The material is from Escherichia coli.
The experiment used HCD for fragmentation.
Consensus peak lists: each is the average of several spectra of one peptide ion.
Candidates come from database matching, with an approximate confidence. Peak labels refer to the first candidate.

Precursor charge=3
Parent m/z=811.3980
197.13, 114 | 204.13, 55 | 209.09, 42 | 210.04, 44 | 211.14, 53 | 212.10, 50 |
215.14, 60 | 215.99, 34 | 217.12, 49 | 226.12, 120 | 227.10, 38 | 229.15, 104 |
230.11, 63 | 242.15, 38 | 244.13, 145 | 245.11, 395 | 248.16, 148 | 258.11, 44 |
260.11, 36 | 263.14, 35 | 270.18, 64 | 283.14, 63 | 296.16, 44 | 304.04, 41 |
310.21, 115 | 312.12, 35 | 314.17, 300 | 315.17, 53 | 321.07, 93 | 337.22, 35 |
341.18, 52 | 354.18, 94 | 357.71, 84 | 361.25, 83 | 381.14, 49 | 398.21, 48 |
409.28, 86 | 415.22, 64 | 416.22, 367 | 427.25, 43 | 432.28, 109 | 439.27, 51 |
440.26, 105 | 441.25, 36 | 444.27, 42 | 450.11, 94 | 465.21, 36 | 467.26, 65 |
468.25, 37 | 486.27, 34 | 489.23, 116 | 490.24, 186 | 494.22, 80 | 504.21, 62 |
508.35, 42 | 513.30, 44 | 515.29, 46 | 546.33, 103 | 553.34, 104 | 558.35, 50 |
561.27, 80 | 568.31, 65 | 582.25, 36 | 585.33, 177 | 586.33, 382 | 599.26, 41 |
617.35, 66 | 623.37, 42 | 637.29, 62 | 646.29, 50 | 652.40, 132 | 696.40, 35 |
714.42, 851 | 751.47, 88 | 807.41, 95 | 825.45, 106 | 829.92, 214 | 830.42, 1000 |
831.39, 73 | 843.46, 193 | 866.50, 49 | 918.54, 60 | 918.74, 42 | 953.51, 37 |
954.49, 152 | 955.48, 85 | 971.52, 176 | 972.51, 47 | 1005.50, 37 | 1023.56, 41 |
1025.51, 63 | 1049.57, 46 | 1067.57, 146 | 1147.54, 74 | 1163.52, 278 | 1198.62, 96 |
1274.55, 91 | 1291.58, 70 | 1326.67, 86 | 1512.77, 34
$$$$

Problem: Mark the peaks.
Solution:
248.16 y2
361.25 y3
432.28 y4
546.33 y5
714.42 y7
357.71 y7^2
843.46 y8
244.13 b2
341.18 b3
440.26 b4
553.34 b5
652.40 b6
751.47 b7
866.50 b8
1067.57 b11
1198.62 b12
1326.67 b13
696.40 y7-H2O
825.45 y8-H2O
226.12 b2-H2O
227.10 b2-NH3
1049.57 b11-H2O
283.14 internal-PAN
310.21 internal-PVI
314.17 internal-VVD
354.18 internal-PANA
409.28 internal-PVIV
427.25 internal-IVVD
467.26 internal-PANAL
508.35 internal-PVIVV
568.31 internal-PANALT
623.37 internal-PVIVVD
315.17 internal-VVD+i

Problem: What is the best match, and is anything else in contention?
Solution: DKPVIVVDGSGMQC[+15.9949]Q[+15.9949]EPANALTK (99%)

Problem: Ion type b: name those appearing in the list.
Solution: b2, b3, b4, b5, b6, b7, b8, b11, b12 and b13.

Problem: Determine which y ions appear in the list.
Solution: y2, y3, y4, y5, y7 and y8.

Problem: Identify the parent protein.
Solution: Uncharacterized protein YibN (yibN, P0AG27), residues 94 to 116.